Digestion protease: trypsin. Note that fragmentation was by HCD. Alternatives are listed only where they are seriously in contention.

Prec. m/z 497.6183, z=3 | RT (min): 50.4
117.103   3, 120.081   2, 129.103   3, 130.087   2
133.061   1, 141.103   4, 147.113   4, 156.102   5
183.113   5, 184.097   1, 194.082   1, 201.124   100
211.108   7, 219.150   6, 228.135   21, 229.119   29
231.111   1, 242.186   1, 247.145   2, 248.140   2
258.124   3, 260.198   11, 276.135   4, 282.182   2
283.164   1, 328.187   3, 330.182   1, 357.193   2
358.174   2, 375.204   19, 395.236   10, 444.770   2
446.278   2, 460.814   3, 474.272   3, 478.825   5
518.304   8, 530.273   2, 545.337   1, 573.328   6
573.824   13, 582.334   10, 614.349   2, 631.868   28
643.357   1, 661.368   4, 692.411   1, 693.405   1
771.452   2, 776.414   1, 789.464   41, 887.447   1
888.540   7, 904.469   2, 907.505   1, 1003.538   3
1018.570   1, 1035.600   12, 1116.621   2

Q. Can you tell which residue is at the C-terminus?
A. Lysine (K).

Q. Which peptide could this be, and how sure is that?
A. DIVQFVPFRELK
Probability: 0.99
Other possibilities: -

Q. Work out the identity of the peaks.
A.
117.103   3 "?", 120.081   2 "imm. F", 129.103   3 "y1-H2O", 130.087   2 "y1-NH3"
133.061   1 "?", 141.103   4 "?", 147.113   4 "y1", 156.102   5 "?"
183.113   5 "?", 184.097   1 "?", 194.082   1 "?", 201.124   100 "a2"
211.108   7 "b2-H2O", 219.150   6 "internal FV-CO", 228.135   21 "internal VQ", 229.119   29 "b2"
231.111   1 "?", 242.186   1 "y2-H2O", 247.145   2 "internal FV", 248.140   2 "internal QF-CO"
258.124   3 "?", 260.198   11 "y2", 276.135   4 "internal QF", 282.182   2 "?"
283.164   1 "?", 328.187   3 "b3", 330.182   1 "?", 357.193   2 "?"
358.174   2 "?", 375.204   19 "internal VQF", 395.236   10 "y6²⁺", 444.770   2 "y7²⁺"
446.278   2 "?", 460.814   3 "?", 474.272   3 "internal VQFV", 478.825   5 "?"
518.304   8 "y8²⁺", 530.273   2 "internal PFRE", 545.337   1 "y4", 573.328   6 "y9-H2O²⁺"
573.824   13 "y9-NH3²⁺", 582.334   10 "y9²⁺", 614.349   2 "?", 631.868   28 "y10²⁺"
643.357   1 "internal PFREL", 661.368   4 "?", 692.411   1 "y5", 693.405   1 "?"
771.452   2 "y6-H2O", 776.414   1 "?", 789.464   41 "y6", 887.447   1 "?"
888.540   7 "y7", 904.469   2 "?", 907.505   1 "?", 1003.538   3 "?"
1018.570   1 "y8-NH3", 1035.600   12 "y8", 1116.621   2 "?"

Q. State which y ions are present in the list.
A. y1, y2, y4, y5, y6, y7, y8, y9 and y10.

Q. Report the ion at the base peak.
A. Assignment for m/z 201.124: a2, i.e. the first 2 residues (DI), charge 1+, minus CO.